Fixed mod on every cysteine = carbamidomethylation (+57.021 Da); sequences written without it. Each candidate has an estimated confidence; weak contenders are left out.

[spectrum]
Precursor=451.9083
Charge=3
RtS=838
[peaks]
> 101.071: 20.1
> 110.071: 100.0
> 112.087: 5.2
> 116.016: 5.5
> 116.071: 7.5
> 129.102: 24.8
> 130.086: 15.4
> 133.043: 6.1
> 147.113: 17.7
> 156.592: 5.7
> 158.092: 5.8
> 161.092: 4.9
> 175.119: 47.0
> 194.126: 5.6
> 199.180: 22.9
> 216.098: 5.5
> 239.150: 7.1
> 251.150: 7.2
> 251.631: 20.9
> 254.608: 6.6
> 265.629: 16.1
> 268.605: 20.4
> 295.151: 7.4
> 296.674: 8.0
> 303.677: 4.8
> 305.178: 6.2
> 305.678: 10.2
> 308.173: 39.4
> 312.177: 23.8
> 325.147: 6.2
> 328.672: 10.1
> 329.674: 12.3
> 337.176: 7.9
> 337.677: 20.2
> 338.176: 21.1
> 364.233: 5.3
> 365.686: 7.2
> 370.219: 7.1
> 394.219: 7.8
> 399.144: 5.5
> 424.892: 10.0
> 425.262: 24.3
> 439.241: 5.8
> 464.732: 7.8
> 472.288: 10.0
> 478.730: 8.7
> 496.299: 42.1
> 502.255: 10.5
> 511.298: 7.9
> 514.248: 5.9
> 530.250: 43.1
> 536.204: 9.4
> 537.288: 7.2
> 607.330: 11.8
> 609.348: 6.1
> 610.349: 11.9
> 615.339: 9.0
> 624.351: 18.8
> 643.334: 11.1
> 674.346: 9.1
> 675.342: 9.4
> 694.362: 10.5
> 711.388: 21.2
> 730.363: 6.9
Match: VRNCLSQAIHR
How sure: fairly high, 90%
Lower-ranked matches: n/a
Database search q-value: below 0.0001; Protein's organism: Aliivibrio salmonicida
Ion assignments:
- imm(H), 110.07
- y1, 175.12
- b4, 530.25
- y4, 496.30
- y3, 425.26
- y2, 312.18
- y6, 711.39
- imm(Q), 101.07
- y5, 624.35
- b4²⁺, 265.63
- y5-NH3, 607.33
- b5, 643.33
- a4, 502.26
- y6-NH3, 694.36
- a5, 615.34
- y2-NH3, 295.15
- internal IH, 251.15
- b6²⁺, 365.69
- b2-NH3, 239.15
- b3, 370.22
- b6, 730.36
- imm(C(cam)), 133.04
- y1-NH3, 158.09
- y2²⁺, 156.59
- internal SQ, 216.10
- imm(R-NH3), 112.09

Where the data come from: The sample under study is from Aliivibrio salmonicida LFI1238. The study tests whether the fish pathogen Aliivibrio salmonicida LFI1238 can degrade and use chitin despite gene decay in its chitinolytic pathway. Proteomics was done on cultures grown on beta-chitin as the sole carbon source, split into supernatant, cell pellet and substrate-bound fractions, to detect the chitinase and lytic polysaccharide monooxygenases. Sample details: strain: LFI1238; medium: minimal medium with 1% beta-chitin as sole carbon source; time: mid-exponential phase. Digested with trypsin. Tandem mass spectra were obtained on Q Exactive by means of HCD fragmentation.